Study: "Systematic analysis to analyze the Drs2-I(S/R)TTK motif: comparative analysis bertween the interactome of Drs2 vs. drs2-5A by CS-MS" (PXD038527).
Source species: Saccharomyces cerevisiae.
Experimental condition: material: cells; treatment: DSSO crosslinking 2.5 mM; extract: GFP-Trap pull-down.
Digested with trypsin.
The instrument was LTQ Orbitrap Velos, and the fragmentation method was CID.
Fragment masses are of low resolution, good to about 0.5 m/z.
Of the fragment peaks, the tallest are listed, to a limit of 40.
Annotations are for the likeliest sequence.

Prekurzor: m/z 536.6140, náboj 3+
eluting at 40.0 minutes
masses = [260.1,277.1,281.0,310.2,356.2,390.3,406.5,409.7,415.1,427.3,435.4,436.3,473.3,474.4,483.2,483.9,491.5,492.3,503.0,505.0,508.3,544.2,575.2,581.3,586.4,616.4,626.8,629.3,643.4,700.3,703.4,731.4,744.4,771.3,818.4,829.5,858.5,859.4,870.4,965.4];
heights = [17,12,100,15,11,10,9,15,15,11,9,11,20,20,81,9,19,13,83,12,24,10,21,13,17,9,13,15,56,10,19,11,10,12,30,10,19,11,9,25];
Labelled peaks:
- 575.2: y5
- 703.4: y6
- 818.4: y7
- 409.7: y7++
- 965.4: y8
- 483.2: y8++
- 626.8: y11++
- 356.2: b4
- 544.2: b6
- 643.4: b7
- 731.4: b14++
- 508.3: b10-H2O++
ID: GKAVSTVFDQDELAK
Estimated confidence: near certain
Chemical formula: C70H114N18O25
Monoisotopic mass: 1606.8203 Da
Matched intensity: 38%
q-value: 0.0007
Source protein: Vesicular-fusion protein SEC18 (SEC18, P18759)
Species: Saccharomyces cerevisiae
Measured neutral mass: 1606.820 Da
Residues whose order the peaks leave open: G1-V4, S5-T6, D11-A14